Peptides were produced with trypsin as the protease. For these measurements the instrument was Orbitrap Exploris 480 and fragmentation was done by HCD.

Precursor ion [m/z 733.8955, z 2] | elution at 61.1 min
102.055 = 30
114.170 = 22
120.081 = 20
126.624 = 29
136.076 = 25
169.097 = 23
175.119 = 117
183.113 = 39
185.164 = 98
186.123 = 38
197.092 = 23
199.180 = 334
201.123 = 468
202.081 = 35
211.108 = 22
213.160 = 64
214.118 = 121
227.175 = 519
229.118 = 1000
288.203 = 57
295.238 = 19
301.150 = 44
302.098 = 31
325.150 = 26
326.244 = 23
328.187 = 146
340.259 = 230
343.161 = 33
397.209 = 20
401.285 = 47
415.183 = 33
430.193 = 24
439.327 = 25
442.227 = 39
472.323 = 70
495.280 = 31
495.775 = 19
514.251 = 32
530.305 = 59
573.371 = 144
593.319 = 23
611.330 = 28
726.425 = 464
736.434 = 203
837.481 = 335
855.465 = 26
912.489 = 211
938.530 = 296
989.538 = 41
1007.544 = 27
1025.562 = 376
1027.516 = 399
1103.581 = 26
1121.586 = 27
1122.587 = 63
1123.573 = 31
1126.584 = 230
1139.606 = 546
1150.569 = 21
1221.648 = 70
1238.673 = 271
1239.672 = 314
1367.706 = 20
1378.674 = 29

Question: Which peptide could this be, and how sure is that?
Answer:
1) VEVNSTTYTALLR, 99%

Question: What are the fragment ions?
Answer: y1 +R 175.119; y2 +L 288.203; y3 +L 401.285; y4 +A 472.323; y5 +T 573.371; y6 +Y 736.434; y7 +T 837.481; y8 +T 938.530; y9 +S 1025.562; y10 +N 1139.606; y11 +V 1238.673; y12 +E 1367.706; b2 +VE 229.118; b3 +V 328.187; b4 +N 442.227; y9-18 1007.544; y10-18 1121.586; y10-17 1122.587; y11-17 1221.648; y11-17(2+) 611.330; b2-18 211.108; a2 201.123; int. VN-28 186.123; int. NS 202.081; int. VN 214.118; int. VNS 301.150; int. EVN-18 325.150; int. EVN 343.161; int. EVNS 430.193; E immonium 102.055; Y immonium 136.076
Probably mixed in: IILVDGEPVGAINR/2 at m/z 733.42, with b2 227.175; b3 340.259; b4 439.327; y5 530.305; y7 726.425; y8 855.465; y9 912.489; y10 1027.516; y11 1126.584; y12 1239.672